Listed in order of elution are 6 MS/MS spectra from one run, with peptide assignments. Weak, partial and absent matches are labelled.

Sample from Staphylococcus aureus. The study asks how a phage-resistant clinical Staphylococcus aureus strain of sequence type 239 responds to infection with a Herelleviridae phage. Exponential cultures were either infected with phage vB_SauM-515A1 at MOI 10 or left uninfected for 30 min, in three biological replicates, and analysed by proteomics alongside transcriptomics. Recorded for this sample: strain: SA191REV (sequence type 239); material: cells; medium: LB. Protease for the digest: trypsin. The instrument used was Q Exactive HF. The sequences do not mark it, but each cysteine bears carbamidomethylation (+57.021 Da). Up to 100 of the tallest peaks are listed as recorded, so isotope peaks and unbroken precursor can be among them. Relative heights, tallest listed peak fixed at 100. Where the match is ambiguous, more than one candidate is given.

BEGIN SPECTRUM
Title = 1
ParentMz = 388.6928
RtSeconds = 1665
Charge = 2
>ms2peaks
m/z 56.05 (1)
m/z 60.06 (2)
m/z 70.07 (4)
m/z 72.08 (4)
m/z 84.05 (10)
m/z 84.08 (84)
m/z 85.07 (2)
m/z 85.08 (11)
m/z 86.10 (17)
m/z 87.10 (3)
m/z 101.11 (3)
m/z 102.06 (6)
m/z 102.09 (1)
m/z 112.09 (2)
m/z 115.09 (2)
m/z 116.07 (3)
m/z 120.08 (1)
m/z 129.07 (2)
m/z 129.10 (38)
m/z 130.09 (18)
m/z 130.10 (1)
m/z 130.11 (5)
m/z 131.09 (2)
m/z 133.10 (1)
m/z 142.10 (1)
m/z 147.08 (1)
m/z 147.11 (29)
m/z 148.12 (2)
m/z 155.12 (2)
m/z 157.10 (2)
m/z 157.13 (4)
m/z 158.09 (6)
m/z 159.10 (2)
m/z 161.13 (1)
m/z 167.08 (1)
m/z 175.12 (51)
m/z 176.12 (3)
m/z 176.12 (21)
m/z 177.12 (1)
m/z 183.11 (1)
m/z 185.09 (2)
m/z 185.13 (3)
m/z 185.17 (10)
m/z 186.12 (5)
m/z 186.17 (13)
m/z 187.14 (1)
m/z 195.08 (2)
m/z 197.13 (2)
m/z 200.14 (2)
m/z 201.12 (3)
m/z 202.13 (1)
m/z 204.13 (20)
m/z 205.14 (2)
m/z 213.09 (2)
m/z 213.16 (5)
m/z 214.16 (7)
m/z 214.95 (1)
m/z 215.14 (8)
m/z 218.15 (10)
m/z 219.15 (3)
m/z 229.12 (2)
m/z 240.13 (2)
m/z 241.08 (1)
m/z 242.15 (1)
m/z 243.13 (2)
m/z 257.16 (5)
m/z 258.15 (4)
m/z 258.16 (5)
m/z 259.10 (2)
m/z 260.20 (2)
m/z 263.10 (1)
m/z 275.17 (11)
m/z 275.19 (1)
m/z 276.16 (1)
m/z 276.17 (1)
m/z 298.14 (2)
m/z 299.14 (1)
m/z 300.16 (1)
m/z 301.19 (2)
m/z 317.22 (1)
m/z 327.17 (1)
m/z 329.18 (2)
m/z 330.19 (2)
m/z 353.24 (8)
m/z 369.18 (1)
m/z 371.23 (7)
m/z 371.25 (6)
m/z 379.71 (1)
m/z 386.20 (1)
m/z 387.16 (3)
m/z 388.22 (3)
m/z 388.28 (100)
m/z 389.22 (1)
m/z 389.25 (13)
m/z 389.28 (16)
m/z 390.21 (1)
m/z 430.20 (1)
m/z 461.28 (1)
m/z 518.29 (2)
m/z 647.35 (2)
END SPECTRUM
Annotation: [(84.05, "imm(E-H2O)"), (84.08, "imm(K-NH3)"), (85.08, "imm(K-NH3) isotope"), (86.10, "imm(L/I)"), (87.10, "imm(L/I) isotope"), (101.11, "imm(K)"), (102.06, "a1"), (129.10, "y1-H2O"), (130.09, "y1-NH3"), (130.11, "y1-H2O isotope"), (131.09, "y1-NH3 isotope"), (147.11, "y1"), (148.12, "y1 isotope"), (241.08, "b2-H2O"), (260.20, "y2"), (317.22, "y3"), (518.29, "y5")]
Possible peptides:
1. EESNGIK	favoured

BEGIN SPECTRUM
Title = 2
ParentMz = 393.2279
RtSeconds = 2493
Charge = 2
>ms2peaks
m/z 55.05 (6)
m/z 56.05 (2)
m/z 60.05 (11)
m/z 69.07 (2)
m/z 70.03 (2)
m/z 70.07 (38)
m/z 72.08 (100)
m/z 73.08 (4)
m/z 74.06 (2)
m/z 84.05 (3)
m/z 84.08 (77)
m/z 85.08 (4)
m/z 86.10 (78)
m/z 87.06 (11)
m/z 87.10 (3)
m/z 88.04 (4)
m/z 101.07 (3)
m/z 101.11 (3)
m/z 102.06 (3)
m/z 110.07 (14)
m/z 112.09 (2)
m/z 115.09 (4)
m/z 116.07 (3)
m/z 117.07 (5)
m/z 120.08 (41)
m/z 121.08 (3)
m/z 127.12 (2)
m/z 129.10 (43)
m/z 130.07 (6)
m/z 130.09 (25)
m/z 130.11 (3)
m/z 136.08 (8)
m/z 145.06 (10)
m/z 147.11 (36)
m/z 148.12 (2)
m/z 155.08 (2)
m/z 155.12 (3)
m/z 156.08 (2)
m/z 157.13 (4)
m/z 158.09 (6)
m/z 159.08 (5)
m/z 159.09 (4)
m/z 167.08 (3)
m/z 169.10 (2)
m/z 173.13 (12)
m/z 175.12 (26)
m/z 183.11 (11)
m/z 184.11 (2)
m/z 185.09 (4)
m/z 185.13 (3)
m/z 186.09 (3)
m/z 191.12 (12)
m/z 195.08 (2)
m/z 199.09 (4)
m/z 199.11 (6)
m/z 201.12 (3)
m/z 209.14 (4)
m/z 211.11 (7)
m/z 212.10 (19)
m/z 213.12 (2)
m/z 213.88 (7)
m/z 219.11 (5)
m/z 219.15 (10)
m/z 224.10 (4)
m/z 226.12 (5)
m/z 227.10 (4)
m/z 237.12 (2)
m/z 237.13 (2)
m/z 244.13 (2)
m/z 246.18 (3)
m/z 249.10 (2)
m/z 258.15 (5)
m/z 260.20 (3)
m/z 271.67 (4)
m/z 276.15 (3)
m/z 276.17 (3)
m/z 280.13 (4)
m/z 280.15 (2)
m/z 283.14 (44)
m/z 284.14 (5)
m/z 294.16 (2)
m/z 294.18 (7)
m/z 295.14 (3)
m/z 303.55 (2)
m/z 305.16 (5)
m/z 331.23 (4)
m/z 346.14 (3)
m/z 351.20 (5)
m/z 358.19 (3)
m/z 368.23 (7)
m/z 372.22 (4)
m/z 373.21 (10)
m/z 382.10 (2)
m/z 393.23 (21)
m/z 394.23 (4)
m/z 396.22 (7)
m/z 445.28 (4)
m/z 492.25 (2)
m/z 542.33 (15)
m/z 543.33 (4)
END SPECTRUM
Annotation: [(60.05, "a1"), (70.07, "imm(P)"), (72.08, "imm(V)"), (73.08, "imm(V) isotope"), (84.08, "imm(K-NH3)"), (85.08, "imm(K-NH3) isotope"), (86.10, "imm(L/I)"), (87.06, "imm(N)"), (87.10, "imm(L/I) isotope"), (101.11, "imm(K)"), (117.07, "a2"), (129.10, "y1-H2O"), (130.09, "y1-NH3"), (130.11, "y1-H2O isotope"), (145.06, "b2"), (147.11, "y1"), (148.12, "y1 isotope"), (226.12, "b3-H2O"), (244.13, "b3"), (260.20, "y2"), (271.67, "y5++"), (283.14, "int(PNA)"), (284.14, "int(PNA) isotope"), (331.23, "y3"), (396.22, "int(PNAI)"), (445.28, "y4"), (542.33, "y5"), (543.33, "y5 isotope")]
Possible peptides:
1. SGVPNAIK	favoured

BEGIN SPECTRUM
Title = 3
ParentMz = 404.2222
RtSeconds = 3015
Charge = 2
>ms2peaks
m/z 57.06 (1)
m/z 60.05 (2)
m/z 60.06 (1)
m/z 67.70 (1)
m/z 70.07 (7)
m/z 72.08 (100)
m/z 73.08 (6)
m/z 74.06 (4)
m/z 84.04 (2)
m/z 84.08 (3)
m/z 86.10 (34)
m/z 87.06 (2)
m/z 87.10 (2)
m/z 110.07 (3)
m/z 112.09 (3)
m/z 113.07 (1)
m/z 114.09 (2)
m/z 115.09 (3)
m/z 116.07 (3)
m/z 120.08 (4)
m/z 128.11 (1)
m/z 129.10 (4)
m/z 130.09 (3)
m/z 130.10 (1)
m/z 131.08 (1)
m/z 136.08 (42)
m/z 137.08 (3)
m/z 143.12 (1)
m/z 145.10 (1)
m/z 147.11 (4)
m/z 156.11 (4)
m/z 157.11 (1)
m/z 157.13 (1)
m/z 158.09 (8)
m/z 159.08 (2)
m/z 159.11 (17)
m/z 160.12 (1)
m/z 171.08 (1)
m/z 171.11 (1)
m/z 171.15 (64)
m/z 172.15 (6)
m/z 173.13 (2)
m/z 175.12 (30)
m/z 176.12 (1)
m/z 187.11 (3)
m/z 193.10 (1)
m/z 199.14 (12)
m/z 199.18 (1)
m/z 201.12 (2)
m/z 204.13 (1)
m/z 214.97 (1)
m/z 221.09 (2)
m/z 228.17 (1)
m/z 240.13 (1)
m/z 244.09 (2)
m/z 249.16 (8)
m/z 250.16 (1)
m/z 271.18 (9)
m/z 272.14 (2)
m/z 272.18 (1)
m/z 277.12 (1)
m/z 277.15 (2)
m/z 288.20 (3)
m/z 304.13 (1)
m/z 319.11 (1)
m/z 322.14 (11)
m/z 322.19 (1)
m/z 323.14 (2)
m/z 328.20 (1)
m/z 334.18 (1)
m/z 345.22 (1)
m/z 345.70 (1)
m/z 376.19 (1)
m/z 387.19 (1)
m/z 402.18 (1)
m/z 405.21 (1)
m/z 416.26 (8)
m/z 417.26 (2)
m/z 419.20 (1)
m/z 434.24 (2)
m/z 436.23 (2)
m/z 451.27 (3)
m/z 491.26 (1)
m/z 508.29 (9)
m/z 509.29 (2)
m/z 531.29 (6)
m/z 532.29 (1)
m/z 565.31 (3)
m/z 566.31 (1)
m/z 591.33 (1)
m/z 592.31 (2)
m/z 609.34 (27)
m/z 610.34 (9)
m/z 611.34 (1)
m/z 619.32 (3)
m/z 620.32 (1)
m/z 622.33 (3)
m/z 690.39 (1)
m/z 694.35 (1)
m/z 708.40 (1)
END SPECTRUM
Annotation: [(86.10, "imm(L/I)"), (87.10, "imm(L/I) isotope"), (112.09, "imm(R-NH3)"), (136.08, "imm(Y)"), (137.08, "imm(Y) isotope"), (157.11, "y1-H2O"), (158.09, "y1-NH3"), (175.12, "y1"), (176.12, "y1 isotope"), (244.09, "int(DAG)"), (249.16, "a2"), (250.16, "a2 isotope"), (271.18, "y2-NH3"), (272.18, "y2-NH3 isotope"), (277.15, "b2"), (288.20, "y2"), (328.20, "y3-NH3"), (345.22, "y3"), (416.26, "y4"), (417.26, "y4 isotope"), (531.29, "y5"), (532.29, "y5 isotope"), (694.35, "y6")]
Possible peptides:
1. LYDAGLR	probable
Monoisotopic mass: 806.4287 Da; Intensity explained: 31%; Backbone bonds with an ion: 6 of 6
Probably co-isolated: VVTGYLR [z=2] - b2 199.14, y3 451.27, y4 508.29, y5 609.34, y6 708.40

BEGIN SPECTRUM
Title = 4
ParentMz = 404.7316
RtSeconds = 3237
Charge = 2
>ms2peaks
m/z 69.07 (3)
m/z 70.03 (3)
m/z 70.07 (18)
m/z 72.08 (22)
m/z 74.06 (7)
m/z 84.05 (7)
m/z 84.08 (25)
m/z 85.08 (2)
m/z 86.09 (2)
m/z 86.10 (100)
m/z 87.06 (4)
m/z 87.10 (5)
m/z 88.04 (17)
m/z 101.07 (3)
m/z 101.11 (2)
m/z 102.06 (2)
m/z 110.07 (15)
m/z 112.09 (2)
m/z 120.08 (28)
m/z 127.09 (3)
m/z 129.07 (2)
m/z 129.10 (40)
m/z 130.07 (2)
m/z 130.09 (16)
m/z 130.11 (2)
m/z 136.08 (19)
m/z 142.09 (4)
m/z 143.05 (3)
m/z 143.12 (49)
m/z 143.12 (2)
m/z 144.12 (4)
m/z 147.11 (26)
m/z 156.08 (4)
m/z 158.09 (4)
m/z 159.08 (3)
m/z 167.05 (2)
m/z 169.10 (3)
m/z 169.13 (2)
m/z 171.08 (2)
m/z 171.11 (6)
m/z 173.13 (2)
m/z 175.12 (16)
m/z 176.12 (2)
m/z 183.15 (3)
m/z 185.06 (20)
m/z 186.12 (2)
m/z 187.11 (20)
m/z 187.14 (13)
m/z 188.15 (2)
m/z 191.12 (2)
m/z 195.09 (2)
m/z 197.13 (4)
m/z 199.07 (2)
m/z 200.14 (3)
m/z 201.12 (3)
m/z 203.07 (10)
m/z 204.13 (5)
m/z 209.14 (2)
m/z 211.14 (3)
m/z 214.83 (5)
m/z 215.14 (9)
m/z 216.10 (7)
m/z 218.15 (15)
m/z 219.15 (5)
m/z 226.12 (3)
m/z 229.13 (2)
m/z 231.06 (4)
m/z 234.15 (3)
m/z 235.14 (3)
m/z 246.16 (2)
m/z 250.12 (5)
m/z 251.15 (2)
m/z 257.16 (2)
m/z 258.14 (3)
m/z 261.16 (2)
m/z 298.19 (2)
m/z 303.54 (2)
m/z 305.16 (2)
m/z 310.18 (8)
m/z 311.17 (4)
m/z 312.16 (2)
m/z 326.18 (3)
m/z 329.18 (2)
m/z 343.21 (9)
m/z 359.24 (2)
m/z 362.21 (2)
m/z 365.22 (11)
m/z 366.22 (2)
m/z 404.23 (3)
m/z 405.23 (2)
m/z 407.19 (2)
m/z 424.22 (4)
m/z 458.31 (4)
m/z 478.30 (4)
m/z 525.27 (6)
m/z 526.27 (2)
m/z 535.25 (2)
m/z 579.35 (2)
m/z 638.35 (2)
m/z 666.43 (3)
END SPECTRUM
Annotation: [(74.06, "imm(T)"), (84.08, "imm(K-NH3)"), (85.08, "imm(K-NH3) isotope"), (86.10, "imm(L/I)"), (87.06, "imm(N)"), (87.10, "imm(L/I) isotope"), (101.11, "imm(K)"), (129.10, "y1-H2O"), (130.09, "y1-NH3"), (130.11, "y1-H2O isotope"), (136.08, "imm(Y)"), (143.12, "a2"), (144.12, "a2 isotope"), (147.11, "y1"), (171.11, "b2"), (310.18, "y2"), (311.17, "int(LTN-H2O)"), (329.18, "int(LTN)"), (407.19, "y3-NH3"), (424.22, "y3"), (525.27, "y4"), (526.27, "y4 isotope"), (638.35, "y5")]
Possible peptides:
1. GILTNYK	outside chance
2. GLLTNYK	outside chance
I/L variants: identical fragment masses.

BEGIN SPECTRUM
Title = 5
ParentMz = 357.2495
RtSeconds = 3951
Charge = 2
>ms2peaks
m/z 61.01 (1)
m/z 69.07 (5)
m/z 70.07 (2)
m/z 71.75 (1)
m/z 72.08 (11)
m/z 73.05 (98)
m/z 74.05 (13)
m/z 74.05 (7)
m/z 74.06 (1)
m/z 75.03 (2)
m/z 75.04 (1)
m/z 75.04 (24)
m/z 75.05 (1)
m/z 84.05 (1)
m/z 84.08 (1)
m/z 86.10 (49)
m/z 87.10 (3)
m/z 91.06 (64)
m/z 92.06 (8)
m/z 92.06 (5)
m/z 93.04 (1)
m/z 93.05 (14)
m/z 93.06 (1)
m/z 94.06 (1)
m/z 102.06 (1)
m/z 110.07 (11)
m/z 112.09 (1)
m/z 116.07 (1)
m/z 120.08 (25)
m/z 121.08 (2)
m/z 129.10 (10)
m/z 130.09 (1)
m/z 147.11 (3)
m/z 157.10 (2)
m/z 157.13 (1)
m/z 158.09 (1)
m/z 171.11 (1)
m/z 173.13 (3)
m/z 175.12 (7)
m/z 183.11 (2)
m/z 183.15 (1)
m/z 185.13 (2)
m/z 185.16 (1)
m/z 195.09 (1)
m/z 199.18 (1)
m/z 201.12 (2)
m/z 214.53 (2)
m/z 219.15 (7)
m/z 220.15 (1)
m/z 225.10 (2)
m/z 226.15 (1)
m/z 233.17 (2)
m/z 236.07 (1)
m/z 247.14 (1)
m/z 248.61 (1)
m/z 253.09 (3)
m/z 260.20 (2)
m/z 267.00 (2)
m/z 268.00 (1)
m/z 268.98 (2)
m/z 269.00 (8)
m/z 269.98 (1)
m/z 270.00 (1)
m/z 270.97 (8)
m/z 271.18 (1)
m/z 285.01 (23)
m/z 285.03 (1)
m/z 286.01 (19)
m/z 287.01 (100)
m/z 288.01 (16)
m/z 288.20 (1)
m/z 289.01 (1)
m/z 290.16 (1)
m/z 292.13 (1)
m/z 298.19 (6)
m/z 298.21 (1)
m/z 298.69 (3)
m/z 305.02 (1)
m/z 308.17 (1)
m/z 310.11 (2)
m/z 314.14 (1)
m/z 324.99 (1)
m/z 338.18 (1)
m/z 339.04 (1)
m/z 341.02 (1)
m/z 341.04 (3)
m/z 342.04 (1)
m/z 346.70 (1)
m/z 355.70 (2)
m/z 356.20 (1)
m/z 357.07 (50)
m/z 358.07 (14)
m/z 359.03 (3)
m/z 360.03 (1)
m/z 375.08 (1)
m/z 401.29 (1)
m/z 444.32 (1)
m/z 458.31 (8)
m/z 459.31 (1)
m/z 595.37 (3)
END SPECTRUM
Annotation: no ion series assigned
Possible peptides: no confident match

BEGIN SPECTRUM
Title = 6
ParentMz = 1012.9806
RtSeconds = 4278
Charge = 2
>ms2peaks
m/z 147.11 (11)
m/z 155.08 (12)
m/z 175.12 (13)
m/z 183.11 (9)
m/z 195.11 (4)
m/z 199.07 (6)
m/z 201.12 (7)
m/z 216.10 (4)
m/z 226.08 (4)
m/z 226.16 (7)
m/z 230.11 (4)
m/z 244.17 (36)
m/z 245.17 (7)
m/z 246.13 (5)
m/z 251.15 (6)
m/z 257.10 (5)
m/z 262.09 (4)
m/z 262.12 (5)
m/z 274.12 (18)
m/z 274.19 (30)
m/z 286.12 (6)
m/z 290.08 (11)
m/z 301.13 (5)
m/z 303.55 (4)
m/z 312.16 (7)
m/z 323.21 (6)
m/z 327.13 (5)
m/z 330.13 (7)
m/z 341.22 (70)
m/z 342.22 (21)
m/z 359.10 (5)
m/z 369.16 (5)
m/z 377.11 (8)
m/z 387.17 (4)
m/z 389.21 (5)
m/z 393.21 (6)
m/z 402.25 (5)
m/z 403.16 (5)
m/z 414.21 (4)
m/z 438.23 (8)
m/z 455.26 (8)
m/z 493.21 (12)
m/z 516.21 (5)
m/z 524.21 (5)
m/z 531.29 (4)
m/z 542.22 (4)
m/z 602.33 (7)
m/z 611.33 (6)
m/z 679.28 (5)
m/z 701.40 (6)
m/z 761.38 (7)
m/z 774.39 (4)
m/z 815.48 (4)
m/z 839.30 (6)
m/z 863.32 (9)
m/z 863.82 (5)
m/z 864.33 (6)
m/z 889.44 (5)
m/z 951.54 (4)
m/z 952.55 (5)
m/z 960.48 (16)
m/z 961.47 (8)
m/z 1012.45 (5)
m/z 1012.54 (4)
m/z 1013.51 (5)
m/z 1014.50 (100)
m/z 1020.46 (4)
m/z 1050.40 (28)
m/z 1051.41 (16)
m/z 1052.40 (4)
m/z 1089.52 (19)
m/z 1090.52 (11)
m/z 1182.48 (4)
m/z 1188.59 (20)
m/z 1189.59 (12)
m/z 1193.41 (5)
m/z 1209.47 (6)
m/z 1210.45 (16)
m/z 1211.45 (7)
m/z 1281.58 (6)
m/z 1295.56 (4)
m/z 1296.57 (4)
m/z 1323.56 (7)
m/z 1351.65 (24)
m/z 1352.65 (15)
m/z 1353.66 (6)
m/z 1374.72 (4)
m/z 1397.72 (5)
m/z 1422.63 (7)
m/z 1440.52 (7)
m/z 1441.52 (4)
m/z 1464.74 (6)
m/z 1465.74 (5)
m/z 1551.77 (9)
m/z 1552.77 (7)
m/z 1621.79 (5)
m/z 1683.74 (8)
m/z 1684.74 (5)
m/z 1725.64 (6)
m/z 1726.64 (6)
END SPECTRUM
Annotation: no ion series assigned
Possible peptides: not identified
Some peaks fit a peptide that may have been co-isolated: ENTQSLYVEAQTEEQVR [z=2] - y1 175.12, y2 274.19, y3 402.25, y4 531.29, y6 761.38, y7 889.44, y8 960.48, y9 1089.52, y10 1188.59, y11 1351.65, y12 1464.74, y13 1551.77